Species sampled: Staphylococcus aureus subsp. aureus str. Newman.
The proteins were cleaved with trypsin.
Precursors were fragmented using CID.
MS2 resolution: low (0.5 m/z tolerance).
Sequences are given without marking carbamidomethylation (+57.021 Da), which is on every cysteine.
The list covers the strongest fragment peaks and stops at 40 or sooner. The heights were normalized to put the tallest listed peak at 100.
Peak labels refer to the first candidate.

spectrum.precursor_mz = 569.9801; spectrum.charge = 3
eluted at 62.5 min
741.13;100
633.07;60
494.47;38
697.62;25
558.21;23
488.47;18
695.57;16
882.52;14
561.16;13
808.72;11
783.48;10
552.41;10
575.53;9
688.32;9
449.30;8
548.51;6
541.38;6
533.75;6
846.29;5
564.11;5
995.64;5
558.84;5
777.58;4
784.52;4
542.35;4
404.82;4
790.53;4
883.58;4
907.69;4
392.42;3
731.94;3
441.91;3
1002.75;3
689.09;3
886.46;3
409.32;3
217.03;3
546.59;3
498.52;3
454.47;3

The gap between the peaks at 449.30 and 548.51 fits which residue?
With a residue mass of 99.07, valine (V) matches the gap of 99.21.

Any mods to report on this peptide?
Yes, the peptide is modified: a heavy SILAC label on K15 and a heavy SILAC label on K16.

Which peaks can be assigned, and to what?
392.42 y3 +TK[+8.0142]K[+8.0142]
449.30 y4 +G
548.51 y5 +V
695.57 y6 +F
808.72 y7 +L
907.69 y8 +V
454.47 y8++
575.53 y11++ +GGQ
633.07 y12++ +D
697.62 y13++ +E
741.13 y14++ +S
494.47 y14+++
777.58 b15++
541.38 b5-H2O
783.48 b8-H2O
882.52 b9-H2O
441.91 b9-H2O++
995.64 b10-H2O
498.52 b10-H2O++
784.52 b8-H2O isotope
883.58 b9-H2O isotope

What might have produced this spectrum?
1) QVSEDGGQVLFVGTK[+8.0142]K[+8.0142] - confident, 99%

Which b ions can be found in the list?
b15.